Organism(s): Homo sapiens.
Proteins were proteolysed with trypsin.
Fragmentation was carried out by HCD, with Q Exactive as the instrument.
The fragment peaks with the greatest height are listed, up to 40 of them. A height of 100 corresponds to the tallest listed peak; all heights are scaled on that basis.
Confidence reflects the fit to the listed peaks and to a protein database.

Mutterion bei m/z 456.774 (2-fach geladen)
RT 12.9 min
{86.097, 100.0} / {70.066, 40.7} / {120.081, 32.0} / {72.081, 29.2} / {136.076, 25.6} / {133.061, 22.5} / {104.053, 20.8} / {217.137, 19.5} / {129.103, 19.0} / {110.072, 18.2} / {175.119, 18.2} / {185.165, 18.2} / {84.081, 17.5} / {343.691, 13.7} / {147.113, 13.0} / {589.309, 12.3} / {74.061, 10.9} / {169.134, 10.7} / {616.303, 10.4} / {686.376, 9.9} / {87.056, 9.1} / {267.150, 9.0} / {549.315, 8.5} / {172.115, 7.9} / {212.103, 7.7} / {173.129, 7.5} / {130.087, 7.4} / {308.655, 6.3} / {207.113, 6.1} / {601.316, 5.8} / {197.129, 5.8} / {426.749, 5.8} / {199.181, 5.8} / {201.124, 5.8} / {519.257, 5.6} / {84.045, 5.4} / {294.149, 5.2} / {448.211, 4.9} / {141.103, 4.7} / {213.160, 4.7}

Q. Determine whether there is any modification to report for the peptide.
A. No, there is none to report.

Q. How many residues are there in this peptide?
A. Length: 7 residues.

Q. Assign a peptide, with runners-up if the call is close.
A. IIHNFIR
Estimated probability: 95%

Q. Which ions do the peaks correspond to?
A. 86.097 immonium L/I | 87.056 immonium N | 110.072 immonium H | 120.081 immonium F | 175.119 y1+ | 199.181 a2+ | 343.691 y5++ | 549.315 y4+ | 686.376 y5+

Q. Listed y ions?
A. y1, y4 and y5.

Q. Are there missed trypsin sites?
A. Missed cleavages: none.

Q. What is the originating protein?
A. LanC-like protein 2 (LANCL2, Q9NS86), residues 69 to 75.